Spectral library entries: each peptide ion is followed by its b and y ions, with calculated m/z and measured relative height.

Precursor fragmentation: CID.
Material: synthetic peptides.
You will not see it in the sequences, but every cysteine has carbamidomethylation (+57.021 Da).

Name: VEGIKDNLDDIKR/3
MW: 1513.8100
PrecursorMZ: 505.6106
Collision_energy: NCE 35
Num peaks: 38
152.111 1 y2²⁺
175.119 31 y1
208.653 68 y3²⁺
229.118 140 b2
264.163 1 b5²⁺
266.166 57 y4²⁺
286.140 32 b3
303.214 47 y2
321.676 1 b6²⁺
323.680 25 y5²⁺
378.698 4 b7²⁺
380.222 17 y6²⁺
399.224 18 b4
416.298 67 y3
435.240 10 b8²⁺
437.243 83 y7²⁺
492.753 10 b9²⁺
494.757 30 y8²⁺
527.319 3 b5
531.325 100 y4
550.267 55 b10²⁺
558.804 130 y9²⁺
606.809 6 b11²⁺
615.346 29 y10²⁺
642.346 38 b6
643.857 999 y11²⁺
646.352 164 y5
670.856 4 b12²⁺
708.378 393 y12²⁺
756.389 83 b7
759.436 10 y6
869.473 11 b8
873.479 23 y7
984.500 26 b9
988.506 30 y8
1099.527 31 b10
1116.601 3 y9
1212.611 4 b11

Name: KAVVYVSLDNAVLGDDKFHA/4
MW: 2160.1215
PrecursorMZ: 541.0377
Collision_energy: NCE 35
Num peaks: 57
168.097 1 y4³⁺
200.139 3 b2
206.440 1 y5³⁺
227.114 8 y2
263.789 1 y7³⁺
281.173 10 b5²⁺
299.208 13 b3
301.484 3 y8³⁺
309.156 8 y5²⁺
330.708 96 b6²⁺
334.507 4 y9³⁺
358.186 5 y10³⁺
374.182 88 y3
374.224 88 b7²⁺
395.180 21 y7²⁺
396.200 13 y11³⁺
398.276 57 b4
430.766 25 b8²⁺
434.542 19 y12³⁺
451.722 67 y8²⁺
472.237 119 y13³⁺
488.279 46 b9²⁺
501.248 178 y14³⁺
501.256 178 y9²⁺
534.270 12 y15³⁺
545.301 2 b10²⁺
561.340 335 b5
580.819 47 b11²⁺
588.625 25 y16³⁺
593.796 57 y11²⁺
596.656 9 b17³⁺
617.304 9 y5
630.353 18 b12²⁺
645.679 11 b18³⁺
651.310 634 y12²⁺
654.670 29 y18³⁺
660.408 183 b6
678.349 24 y19³⁺
707.852 248 y13²⁺
715.406 27 b14²⁺
732.331 15 y6
747.440 91 b7
751.368 999 y14²⁺
789.353 22 y7
800.902 68 y15²⁺
830.433 2 b16²⁺
860.524 8 b8
882.434 5 y16²⁺
894.481 7 b17²⁺
902.437 7 y8
975.551 2 b9
981.502 3 y18²⁺
1001.505 1 y9
1036.544 1 b19²⁺
1072.542 1 y10
1089.594 1 b10
1259.699 1 b12

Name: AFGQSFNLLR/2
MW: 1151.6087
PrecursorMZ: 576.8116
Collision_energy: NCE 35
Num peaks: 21
175.119 93 y1
219.113 307 b2
276.134 101 b3
288.203 256 y2
375.219 14 y6²⁺
401.287 168 y3
404.193 198 b4
439.248 162 y7²⁺
467.759 452 y8²⁺
491.225 184 b5
515.330 563 y4
541.293 220 y9²⁺
638.293 126 b6
662.398 610 y5
749.430 959 y6
752.336 48 b7
865.420 101 b8
877.489 126 y7
934.510 999 y8
978.504 160 b9
1081.579 4 y9

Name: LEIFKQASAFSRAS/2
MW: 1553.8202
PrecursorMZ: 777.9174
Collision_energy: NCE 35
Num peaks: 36
243.134 103 b2
333.188 23 y3
356.218 114 b3
363.182 2 y7²⁺
398.701 3 y8²⁺
420.220 87 y4
459.258 6 b8²⁺
462.730 11 y9²⁺
494.777 2 b9²⁺
503.286 66 b4
526.778 97 y10²⁺
567.289 164 y5
568.311 48 b10²⁺
600.312 185 y11²⁺
611.827 4 b11²⁺
631.381 42 b5
638.326 169 y6
656.854 384 y12²⁺
689.878 204 b12²⁺
721.375 1 y13²⁺
725.358 689 y7
725.396 689 b13²⁺
759.440 211 b6
796.395 610 y8
830.477 103 b7
917.509 43 b8
924.453 999 y9
988.546 54 b9
1052.548 322 y10
1135.615 42 b10
1199.617 188 y11
1222.647 19 b11
1312.701 39 y12
1378.748 1 b12
1441.743 1 y13
1449.785 1 b13

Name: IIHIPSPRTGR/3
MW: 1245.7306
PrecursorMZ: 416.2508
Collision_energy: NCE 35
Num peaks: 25
167.098 1 y3²⁺
175.119 27 y1
182.621 1 b3²⁺
227.175 61 b2
232.140 3 y2
239.163 1 b4²⁺
245.148 6 y4²⁺
293.675 14 y5²⁺
331.205 21 b6²⁺
333.188 11 y3
337.191 15 y6²⁺
364.234 123 b3
385.717 405 y7²⁺
442.259 335 y8²⁺
457.782 2 b8²⁺
477.318 49 b4
489.289 7 y4
508.306 9 b9²⁺
510.789 999 y9²⁺
567.331 58 y10²⁺
574.371 17 b5
586.342 5 y5
661.403 4 b6
673.374 4 y6
770.427 42 y7

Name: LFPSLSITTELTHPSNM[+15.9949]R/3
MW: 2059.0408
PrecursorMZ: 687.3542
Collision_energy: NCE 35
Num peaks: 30
261.160 30 b2
262.118 5 y4²⁺
322.154 1 y2
358.213 1 b3
445.245 10 b4
486.240 4 y8²⁺
523.229 2 y4
550.761 3 y9²⁺
558.329 12 b5
601.285 999 y10²⁺
620.282 4 y5
645.361 5 b6
651.809 15 y11²⁺
708.351 12 y12²⁺
751.867 33 y13²⁺
757.341 4 y6
758.445 2 b7
769.417 1 b14²⁺
808.409 11 y14²⁺
851.925 6 y15²⁺
859.492 3 b8
943.472 1 b17²⁺
960.540 2 b9
971.473 1 y8
1089.583 1 b10
1201.563 1 y10
1202.667 1 b11
1302.611 1 y11
1303.714 1 b12
1624.858 1 b15